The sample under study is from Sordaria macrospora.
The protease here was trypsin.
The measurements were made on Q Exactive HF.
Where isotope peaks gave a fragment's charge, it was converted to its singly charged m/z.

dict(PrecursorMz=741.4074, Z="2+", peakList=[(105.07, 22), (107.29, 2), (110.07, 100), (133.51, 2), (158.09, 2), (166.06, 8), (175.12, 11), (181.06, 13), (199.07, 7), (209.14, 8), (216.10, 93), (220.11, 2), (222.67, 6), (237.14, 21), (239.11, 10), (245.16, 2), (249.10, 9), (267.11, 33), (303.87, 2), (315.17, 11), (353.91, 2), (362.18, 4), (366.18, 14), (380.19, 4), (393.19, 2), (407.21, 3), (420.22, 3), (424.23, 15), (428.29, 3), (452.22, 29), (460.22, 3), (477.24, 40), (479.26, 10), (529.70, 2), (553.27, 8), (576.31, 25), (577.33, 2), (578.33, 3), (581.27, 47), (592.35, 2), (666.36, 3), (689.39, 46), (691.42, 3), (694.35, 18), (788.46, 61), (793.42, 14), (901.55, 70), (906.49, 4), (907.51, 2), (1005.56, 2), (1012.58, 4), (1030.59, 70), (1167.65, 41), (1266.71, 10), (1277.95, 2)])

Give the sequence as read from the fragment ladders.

The precursor at m/z 741.4074, charge 2+, has a neutral mass of 1480.800 Da.

y series, reading in from the C-terminus, initial value water plus a proton (19.018):
y1 175.12: +156.10 = R
y? 420.22: +245.10 = a gap that may be M + N (this step gives no order)
y? 477.24: +57.02 = G
y? 576.31: +99.07 = V
y? 689.39: +113.08 = L/I
y? 788.46: +99.07 = V
y? 901.55: +113.09 = L/I
y? 1030.59: +129.04 = E
y? 1167.65: +137.06 = H
y? 1266.71: +99.06 = V
Gap between the last y ion and the whole peptide (MH+): 215.10 = a gap that may be N + T, or Q + S (this step gives no order)

The b ions, taken from the N-terminus, build up from a proton (1.007):
b2 216.10: +215.09 = a gap that may be N + T, or Q + S (this step gives no order)
b3 315.17: +99.07 = V
b4 452.22: +137.05 = H
b5 581.27: +129.05 = E
b6 694.35: +113.08 = L/I
b7 793.42: +99.07 = V
b9 1005.56: +212.14 = a gap that may be L/I + V (this step gives no order)

So far the sequence reads <215.09>VHELVLVG<245.10>R, with masses in place of the unread parts. L stands for leucine or isoleucine, which have the same mass.

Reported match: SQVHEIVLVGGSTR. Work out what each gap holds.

215.09: SQ, 215.091 by calculation
245.10: GST, 245.101 by calculation
Peptide mass: 1480.800 Da (calculated).

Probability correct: 99%
Annotated peaks: imm(H) 110.07, y1-NH3 158.09, y1 175.12, b2-NH3 199.07, VH-CO internal 209.14, b2 216.10, VH internal 237.14, HE-CO internal 239.11, HE-H2O internal 249.10, HE internal 267.11, b3 315.17, HEI-H2O internal 362.18, VHE internal 366.18, HEI internal 380.19, y4 420.22, a4 424.23, b4 452.22, y5-NH3 460.22, y5 477.24, VHEI internal 479.26, a5 553.27, y6 576.31, b5 581.27, a6 666.36, y7 689.39, b6 694.35, y8 788.46, b7 793.42, y9 901.55, b9 1005.56, y10-H2O 1012.58, y10 1030.59, y11 1167.65, y12 1266.71